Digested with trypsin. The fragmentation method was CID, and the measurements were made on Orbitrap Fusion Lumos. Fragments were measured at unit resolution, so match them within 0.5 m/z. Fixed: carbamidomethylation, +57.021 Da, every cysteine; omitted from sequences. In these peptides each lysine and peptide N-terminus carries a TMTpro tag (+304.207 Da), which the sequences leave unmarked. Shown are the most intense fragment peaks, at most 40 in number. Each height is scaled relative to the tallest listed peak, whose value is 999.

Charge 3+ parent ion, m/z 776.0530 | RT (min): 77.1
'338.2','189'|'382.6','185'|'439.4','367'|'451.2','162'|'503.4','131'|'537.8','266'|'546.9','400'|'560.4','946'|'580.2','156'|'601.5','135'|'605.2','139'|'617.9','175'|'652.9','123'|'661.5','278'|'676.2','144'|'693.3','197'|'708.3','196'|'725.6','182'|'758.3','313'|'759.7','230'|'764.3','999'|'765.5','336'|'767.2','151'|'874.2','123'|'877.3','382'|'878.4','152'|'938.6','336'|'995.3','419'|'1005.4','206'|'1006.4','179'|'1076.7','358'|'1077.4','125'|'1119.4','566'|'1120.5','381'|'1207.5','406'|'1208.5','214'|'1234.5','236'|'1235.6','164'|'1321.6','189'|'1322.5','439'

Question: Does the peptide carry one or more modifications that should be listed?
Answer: No, there is none to report.

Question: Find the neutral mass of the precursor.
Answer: First m/z − 1.00728, then × 3: 2325.137 Da.

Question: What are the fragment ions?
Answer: y2+ +YR 338.2, y3+ +L 451.2, y4+ +E 580.2, y5+ +Q 708.3, y8+ +PWQ 1119.4, y8++ 560.4, y9+ +D 1234.5, y9++ 617.9, y10+ +S 1321.6, y10++ 661.5, y11++ +Q 725.6, b4+ 693.3, b5+ +A 764.3, b5++ 382.6, b6+ +L 877.3, b6++ 439.4, b8++ +QS 546.9, b9+ +D 1207.5, b13++ 874.2, b14++ +E 938.6, b15++ +L 995.3, b16++ +Y 1076.7, b8-H2O++ 537.8, b7+ or y7-NH3+ 1005.4, b5+ isotope 765.5, b6+ isotope 878.4, y8+ isotope 1120.5, b9+ isotope 1208.5, y9+ isotope 1235.6

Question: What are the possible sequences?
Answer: EGMAALQSDPWQQELYR - secure, 99%

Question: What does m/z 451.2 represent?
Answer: It is y3+ at m/z 451.2: the last 3 residues (LYR), charge 1+.

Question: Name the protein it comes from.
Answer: Very long-chain specific acyl-CoA dehydrogenase, mitochondrial (ACADVL, P49748), residues 616 to 632.